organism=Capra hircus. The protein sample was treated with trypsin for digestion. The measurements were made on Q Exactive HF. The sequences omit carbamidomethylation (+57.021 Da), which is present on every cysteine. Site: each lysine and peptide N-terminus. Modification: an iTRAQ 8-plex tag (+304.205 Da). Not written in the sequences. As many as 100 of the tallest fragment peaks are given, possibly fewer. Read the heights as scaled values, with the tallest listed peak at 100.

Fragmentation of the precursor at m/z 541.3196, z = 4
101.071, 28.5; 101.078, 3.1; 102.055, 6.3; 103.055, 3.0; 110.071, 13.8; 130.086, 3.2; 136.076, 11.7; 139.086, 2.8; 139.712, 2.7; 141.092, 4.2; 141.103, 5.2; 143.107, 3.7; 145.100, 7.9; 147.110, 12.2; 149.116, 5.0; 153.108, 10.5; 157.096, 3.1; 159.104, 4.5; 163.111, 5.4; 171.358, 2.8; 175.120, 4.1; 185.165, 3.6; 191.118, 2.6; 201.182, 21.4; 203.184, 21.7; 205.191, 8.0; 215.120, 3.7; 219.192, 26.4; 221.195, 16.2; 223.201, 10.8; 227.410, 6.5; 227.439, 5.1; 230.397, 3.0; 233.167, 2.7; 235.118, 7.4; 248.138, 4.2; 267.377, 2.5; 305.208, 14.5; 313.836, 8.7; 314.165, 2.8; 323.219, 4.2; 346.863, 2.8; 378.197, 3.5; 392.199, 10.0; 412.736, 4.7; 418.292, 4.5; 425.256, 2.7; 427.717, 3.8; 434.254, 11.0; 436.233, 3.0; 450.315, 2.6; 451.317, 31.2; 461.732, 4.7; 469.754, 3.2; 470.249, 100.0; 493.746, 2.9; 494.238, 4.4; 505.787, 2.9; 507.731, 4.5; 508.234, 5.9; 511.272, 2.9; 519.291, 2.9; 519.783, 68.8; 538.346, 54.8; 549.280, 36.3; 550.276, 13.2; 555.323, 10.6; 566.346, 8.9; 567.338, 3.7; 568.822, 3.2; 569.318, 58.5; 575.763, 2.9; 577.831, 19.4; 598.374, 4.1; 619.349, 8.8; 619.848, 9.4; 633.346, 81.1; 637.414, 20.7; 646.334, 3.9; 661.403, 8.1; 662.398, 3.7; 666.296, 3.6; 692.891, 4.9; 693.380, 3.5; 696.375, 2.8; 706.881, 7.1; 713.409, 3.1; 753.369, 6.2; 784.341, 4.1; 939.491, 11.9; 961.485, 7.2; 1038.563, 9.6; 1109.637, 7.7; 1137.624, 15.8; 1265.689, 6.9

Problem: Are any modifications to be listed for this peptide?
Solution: No.

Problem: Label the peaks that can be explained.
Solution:
ion	m/z
y1 +K	451.317
y2 +S	538.346
y3 +V	637.414
b2 +HR	598.374
b4++ +PE	412.736
b5 +D	939.491
b5++	470.249
b5+++	313.836
b6 +V	1038.563
b6++	519.783
b7 +V	1137.624
b7++	569.318
b8 +Q	1265.689
b8++	633.346
b9++ +F	706.881
b5-NH3++	461.732
b6-NH3++	511.272
a7	1109.637
imm. Q	101.071
imm. E	102.055
imm. H	110.071

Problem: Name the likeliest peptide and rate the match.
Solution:
1. HRPEDVVQFLVSK [0.99]

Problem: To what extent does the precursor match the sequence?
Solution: We calculate m/z 541.3190, so the error is +1.1 ppm.